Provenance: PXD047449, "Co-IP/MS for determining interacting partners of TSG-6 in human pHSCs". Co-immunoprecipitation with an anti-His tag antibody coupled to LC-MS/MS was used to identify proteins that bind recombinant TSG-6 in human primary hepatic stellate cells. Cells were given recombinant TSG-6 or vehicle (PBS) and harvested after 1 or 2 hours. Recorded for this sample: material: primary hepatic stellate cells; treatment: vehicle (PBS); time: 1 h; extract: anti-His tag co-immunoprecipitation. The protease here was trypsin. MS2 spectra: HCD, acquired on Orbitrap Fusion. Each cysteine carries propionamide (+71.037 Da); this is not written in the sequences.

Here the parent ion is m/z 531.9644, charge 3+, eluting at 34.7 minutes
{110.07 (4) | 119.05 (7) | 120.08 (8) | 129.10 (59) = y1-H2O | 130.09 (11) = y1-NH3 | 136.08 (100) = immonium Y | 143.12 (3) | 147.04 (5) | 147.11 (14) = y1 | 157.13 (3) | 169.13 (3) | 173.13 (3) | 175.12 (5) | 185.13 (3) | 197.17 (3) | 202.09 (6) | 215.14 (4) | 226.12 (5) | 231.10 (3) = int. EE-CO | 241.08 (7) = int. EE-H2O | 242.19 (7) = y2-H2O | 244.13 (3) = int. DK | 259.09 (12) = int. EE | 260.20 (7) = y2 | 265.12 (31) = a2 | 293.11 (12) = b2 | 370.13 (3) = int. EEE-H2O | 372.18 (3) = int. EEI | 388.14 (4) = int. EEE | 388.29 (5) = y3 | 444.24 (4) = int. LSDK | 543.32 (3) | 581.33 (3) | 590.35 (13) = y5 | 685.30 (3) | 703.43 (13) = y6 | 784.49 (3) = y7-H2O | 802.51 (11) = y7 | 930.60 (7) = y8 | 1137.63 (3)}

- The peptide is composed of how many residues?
  Peptide length = 13 residues.

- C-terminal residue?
  K, that is, lysine.

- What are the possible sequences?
  1. YEEEIKVLSDKLK: 99%

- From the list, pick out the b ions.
  b2.

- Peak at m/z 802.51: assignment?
  The peak at m/z 802.51 is assigned to y7, which represents the last 7 residues (VLSDKLK), charge 1+.

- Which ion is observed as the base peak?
  Ion immonium Y is the peak at m/z 136.08: the immonium ion of tyrosine.